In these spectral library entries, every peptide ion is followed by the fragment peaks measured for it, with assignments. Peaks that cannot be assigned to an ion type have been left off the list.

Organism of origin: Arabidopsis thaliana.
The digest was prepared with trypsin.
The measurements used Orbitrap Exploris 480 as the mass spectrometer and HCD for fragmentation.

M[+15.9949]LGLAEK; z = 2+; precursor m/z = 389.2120
129.101;84[y1-H2O] 130.085;52[y1-NH3] 147.111;77[y1]
197.125;15[b2-CH4SO] 233.128;93[a2] 242.146;15[int GLA]
258.141;23[y2-H2O] 261.123;18[b2] 276.151;25[y2]
347.186;42[y3] 357.209;59[precursor-CH4SO++] 371.189;10[int GLAE]
380.694;8[precursor-NH3++] 438.263;9[b5-CH4SO] 460.272;14[y4]
517.291;100[y5] 567.303;11[b6-CH4SO] 630.373;27[y6]
Confidence in the match: secure

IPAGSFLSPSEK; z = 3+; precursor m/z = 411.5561
120.079;100[Imm-F] 129.100;13[y1-H2O] 130.085;4[y1-NH3]
147.111;3[y1] 226.116;6[int PAG] 274.115;5[int GSF-H2O]
276.154;2[y2] 292.127;3[int GSF] 363.182;6[y3]
373.860;8[y11+++] 447.730;3[y8++] 502.753;6[y10-H2O++]
503.249;7[y10-NH3++] 511.757;5[y10++] 551.279;3[y11-H2O++]
560.281;8[y11++] 894.453;4[y8]
Confidence in the match: probable

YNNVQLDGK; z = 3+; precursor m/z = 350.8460
130.084;6[y1-NH3] 147.111;10[y1] 187.106;3[y2-NH3]
204.131;78[y2] 301.146;10[y3-H2O] 319.156;84[y3]
414.228;17[y4-H2O] 432.239;100[y4]
Confidence in the match: probable

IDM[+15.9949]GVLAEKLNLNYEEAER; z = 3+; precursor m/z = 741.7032
136.074;100[Imm-Y] 175.117;69[y1] 201.120;43[a2]
229.115;35[b2] 375.195;40[y3] 504.239;62[y4]
633.272;57[y5] 796.338;81[y6] 846.429;48[y14++]
910.371;90[y7] 924.468;49[y16++] 1023.474;91[y8]
1137.501;98[y9] 1250.592;66[y10]
Confidence in the match: secure

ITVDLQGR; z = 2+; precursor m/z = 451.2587
175.117;31[y1] 187.142;48[a2] 197.126;23[b2-H2O]
215.136;31[b2] 232.138;16[y2] 473.275;46[y4]
588.301;73[y5] 687.371;100[y6] 788.417;64[y7]
Confidence in the match: secure